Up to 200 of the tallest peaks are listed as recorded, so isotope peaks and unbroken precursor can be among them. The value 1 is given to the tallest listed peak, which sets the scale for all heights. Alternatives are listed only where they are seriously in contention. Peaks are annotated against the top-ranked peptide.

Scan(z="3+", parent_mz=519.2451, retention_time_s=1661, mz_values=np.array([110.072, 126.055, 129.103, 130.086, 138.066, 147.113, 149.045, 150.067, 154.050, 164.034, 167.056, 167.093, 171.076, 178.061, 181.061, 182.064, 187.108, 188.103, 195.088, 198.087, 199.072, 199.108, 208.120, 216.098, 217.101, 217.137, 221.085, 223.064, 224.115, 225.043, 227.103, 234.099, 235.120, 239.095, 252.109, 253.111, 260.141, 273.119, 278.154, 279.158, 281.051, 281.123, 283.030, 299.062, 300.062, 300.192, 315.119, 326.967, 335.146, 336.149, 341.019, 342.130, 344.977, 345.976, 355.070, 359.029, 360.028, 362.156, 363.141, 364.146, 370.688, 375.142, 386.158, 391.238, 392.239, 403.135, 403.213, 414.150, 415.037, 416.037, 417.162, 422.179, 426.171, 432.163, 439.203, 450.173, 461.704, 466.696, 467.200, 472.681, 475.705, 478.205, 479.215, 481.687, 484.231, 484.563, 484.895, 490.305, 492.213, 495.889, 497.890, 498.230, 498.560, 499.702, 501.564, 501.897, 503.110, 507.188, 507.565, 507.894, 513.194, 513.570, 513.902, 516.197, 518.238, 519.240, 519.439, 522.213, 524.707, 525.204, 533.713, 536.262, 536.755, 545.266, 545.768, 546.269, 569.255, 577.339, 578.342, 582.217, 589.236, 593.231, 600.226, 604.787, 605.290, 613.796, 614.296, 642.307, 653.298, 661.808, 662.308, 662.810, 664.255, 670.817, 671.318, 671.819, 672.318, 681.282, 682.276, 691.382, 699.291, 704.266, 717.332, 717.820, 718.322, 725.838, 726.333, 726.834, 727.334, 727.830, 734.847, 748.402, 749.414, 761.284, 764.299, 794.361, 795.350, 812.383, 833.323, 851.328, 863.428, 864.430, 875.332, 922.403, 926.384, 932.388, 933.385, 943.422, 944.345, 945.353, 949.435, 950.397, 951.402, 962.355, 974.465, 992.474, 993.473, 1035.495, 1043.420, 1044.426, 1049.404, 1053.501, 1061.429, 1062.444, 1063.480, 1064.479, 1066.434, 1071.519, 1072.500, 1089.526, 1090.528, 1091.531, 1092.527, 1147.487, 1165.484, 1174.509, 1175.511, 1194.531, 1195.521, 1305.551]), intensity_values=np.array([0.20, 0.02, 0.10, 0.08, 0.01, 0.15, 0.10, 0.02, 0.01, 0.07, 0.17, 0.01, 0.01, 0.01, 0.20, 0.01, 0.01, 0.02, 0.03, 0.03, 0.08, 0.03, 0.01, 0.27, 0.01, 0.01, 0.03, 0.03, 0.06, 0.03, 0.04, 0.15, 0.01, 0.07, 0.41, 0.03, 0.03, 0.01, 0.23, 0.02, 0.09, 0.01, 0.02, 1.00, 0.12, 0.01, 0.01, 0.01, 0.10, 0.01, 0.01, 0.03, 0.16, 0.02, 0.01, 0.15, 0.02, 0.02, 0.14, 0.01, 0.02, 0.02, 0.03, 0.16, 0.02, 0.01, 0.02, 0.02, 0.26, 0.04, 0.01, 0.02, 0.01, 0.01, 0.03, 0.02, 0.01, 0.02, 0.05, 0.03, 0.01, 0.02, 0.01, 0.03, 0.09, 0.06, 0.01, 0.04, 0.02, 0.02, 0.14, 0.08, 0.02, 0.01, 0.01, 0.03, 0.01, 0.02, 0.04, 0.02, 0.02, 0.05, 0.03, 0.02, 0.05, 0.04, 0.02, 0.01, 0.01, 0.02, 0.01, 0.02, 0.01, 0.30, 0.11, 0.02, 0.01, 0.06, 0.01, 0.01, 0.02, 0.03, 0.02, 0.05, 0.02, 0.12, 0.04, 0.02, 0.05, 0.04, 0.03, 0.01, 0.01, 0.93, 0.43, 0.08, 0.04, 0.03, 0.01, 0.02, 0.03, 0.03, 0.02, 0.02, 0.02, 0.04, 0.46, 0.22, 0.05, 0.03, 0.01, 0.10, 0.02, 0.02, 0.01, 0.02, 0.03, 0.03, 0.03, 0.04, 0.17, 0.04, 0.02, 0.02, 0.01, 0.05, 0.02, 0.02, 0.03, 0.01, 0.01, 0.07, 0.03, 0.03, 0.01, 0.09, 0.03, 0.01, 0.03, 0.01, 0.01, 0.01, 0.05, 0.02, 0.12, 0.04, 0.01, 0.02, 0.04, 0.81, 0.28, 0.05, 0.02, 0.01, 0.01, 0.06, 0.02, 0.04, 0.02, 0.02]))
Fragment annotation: 147.113 (y1), 278.154 (y2), 391.238 (y3), 490.305 (y4), 577.339 (y5), 691.382 (y6), 748.402 (y7), 863.428 (y8), 992.474 (y9), 1089.526 (y10), 545.266 (y10²⁺), 613.796 (y11²⁺), 642.307 (y12²⁺), 670.817 (y13²⁺), 734.847 (y14²⁺), 216.098 (b2), 273.119 (b3), 467.200 (b5), 533.713 (b11²⁺), 1165.484 (b12), 129.103 (y1-H2O), 130.086 (y1-NH3), 260.141 (y2-H2O), 974.465 (y9-H2O), 1071.519 (y10-H2O), 1072.500 (y10-NH3), 536.262 (y10-H2O²⁺), 536.755 (y10-NH3²⁺), 604.787 (y11-H2O²⁺), 661.808 (y13-H2O²⁺), 725.838 (y14-H2O²⁺), 726.333 (y14-NH3²⁺), 198.087 (b2-H2O), 199.072 (b2-NH3), 450.173 (b5-NH3), 962.355 (b10-NH3), 481.687 (b10-NH3²⁺), 524.707 (b11-H2O²⁺), 525.204 (b11-NH3²⁺), 1147.487 (b12-H2O), 188.103 (a2), 439.203 (a5), 513.570 (prec-NH3³⁺), 519.240 (prec³⁺), 167.093 (int. GH-CO), 187.108 (int. SV), 195.088 (int. GH), 199.108 (int. PE-CO), 227.103 (int. PE), 235.120 (int. HP), 252.109 (int. GGH), 300.192 (int. SVL), 342.130 (int. PED), 513.194 (int. PEDGN), 600.226 (int. PEDGNS), 110.072 (imm. H), 217.101 (b2+i), 253.111 (int. GGH+i), 279.158 (y2+i), 392.239 (y3+i), 513.902 (prec-NH3³⁺+i), 545.768 (y10²⁺+i), 546.269 (y10²⁺+2i), 578.342 (y5+i), 605.290 (y11-H2O²⁺+i), 614.296 (y11²⁺+i), 662.308 (y13-H2O²⁺+i), 662.810 (y13-H2O²⁺+2i), 671.318 (y13²⁺+i), 671.819 (y13²⁺+2i), 672.318 (y13²⁺+3i), 726.834 (y14-NH3²⁺+i), 727.334 (y14-NH3²⁺+2i), 727.830 (y14-NH3²⁺+3i), 864.430 (y8+i), 993.473 (y9+i), 1090.528 (y10+i), 1091.531 (y10+2i), 1092.527 (y10+3i)
Best candidate: SQGGHPEDGNSVLMK, 99%
Modified residues: none; Calculated mass: 1554.7097 Da; Explained intensity: 57%; Cleavages seen: 14 of 14; Source protein: Gap junction beta-4 protein (GJB4, Q9NTQ9); Protein positions: 240-254; Protein's organism: Homo sapiens

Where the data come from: The sample was obtained from Homo sapiens. The peptide ions were fragmented by HCD.